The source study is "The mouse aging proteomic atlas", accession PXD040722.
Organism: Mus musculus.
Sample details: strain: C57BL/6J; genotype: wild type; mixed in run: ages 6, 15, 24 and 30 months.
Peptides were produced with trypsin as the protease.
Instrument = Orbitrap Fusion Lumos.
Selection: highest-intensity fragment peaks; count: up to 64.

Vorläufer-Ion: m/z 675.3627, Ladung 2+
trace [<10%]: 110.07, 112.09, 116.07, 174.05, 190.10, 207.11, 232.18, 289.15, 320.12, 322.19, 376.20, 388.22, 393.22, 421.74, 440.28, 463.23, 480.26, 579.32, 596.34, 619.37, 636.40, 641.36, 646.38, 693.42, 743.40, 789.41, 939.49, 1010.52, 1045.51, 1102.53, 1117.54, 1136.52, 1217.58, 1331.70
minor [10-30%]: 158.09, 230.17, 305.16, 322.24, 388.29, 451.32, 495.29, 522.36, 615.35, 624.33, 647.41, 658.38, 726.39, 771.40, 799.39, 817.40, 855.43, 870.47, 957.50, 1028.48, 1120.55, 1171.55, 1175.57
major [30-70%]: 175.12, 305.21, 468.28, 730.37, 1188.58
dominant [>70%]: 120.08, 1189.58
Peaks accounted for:
* 175.12 = y1
* 322.19 = y2
* 393.22 = y3
* 480.26 = y4
* 579.32 = y5
* 726.39 = y6
* 855.43 = y7
* 495.29 = b1
* 624.33 = b2
* 771.40 = b3
* 870.47 = b4
* 957.50 = b5
* 158.09 = y1-NH3
* 305.16 = y2-NH3
* 376.20 = y3-NH3
* 463.23 = y4-NH3
* 939.49 = b5-H2O
* 1010.52 = b6-H2O
* 596.34 = a2
* 743.40 = a3
* 112.09 = immonium R-NH3
* 120.08 = immonium F
* 305.21 = intact tag
Peptide call: [TMTpro]-W[Trp->Kynurenin]EFVSAFR (confidence 90%)
Elemental formula: C58[13C]7H93N13[15N]2O16; Explained intensity: 40%